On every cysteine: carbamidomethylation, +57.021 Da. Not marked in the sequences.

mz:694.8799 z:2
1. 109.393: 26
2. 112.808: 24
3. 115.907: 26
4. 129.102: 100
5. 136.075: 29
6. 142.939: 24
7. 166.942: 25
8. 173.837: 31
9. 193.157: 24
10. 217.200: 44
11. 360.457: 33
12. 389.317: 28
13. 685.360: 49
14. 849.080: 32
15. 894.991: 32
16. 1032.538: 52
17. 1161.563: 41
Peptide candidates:
- KVEFSLPNLEGR, probability 60%
- anything else, probability 40%
Peaks accounted for: 685.360 is y6, 1032.538 is y9

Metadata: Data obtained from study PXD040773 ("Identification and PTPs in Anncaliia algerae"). Organism(s): Anncaliia algerae. The study sought new polar tube proteins of the microsporidian Anncaliia algerae. Polar tubes were purified from germinated spores, and their proteins were extracted in three ways (total extract, SDS extract, and sequential SDS then DTT extract) and identified by LC-MS/MS. Sample conditions: material: purified polar tubes from germinated spores; extract: sequential extract: 2.5% SDS, then 2.5% SDS with 100 mM DTT. Digestion: trypsin. The instrument was Q Exactive HF, and the fragmentation method was HCD.